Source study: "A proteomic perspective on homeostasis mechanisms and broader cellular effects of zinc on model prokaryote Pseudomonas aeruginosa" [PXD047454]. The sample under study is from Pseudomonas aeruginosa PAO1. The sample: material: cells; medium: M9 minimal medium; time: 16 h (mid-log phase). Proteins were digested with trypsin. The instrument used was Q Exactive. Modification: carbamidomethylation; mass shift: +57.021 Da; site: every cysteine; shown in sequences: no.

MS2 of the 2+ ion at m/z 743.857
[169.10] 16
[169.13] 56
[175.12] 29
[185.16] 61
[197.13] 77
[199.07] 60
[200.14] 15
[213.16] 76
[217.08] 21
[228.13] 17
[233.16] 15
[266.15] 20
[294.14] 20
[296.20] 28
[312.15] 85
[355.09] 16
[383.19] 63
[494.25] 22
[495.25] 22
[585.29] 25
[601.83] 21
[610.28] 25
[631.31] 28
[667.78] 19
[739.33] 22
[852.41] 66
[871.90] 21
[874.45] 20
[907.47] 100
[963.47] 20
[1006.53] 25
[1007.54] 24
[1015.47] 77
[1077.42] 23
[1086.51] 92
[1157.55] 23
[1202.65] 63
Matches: {"ESLAAYLEDSNFK": "high, 99%"}
Mods: none | Formula: C66H99N15O24 | Monoisotopic mass: 1485.6987 Da | Share of listed intensity explained: 39% | Backbone bonds with an ion: 8 of 12 | Protein match: Probable two-component response regulator (PA2798, Q9I045)
Peak annotations:
* 495.25 = y4
* 610.28 = y5
* 739.33 = y6
* 852.41 = y7
* 1015.47 = y8
* 1086.51 = y9
* 1157.55 = y10
* 217.08 = b2
* 199.07 = b2-H2O
* 312.15 = b3-H2O
* 383.19 = b4-H2O
Looks chimeric with: VLAPVVYLAQAEGR [z=2] - y1 175.12, b2 213.16, y6 631.31, y8 907.47, y9 1006.53, y11 1202.65